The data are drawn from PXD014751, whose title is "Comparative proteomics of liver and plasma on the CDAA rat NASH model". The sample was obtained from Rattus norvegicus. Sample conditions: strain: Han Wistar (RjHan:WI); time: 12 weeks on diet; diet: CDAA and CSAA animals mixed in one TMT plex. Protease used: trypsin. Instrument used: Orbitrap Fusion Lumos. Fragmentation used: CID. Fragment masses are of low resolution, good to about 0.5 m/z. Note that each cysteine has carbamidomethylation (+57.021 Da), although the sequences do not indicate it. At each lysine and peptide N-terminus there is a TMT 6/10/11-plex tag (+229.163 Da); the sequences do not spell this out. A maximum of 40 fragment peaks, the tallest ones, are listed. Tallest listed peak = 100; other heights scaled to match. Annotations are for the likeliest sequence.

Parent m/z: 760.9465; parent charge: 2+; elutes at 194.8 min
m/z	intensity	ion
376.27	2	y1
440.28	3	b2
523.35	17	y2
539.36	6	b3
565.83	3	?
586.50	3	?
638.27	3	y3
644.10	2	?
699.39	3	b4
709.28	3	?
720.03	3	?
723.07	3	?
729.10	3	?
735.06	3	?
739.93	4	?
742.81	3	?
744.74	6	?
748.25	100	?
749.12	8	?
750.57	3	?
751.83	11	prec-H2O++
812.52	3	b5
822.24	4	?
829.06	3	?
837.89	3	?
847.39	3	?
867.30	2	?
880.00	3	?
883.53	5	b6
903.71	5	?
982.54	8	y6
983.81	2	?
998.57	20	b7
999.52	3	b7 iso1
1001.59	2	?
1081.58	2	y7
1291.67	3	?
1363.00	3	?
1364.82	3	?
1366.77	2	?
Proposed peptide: PLVCLADFK
Probability correct: 99%
Modified residues: only the fixed ones
Error: -3.5 ppm
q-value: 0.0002
Protein match: 2-Hydroxyacid oxidase 2 (Hao2, Q07523)
Taxon: Rattus norvegicus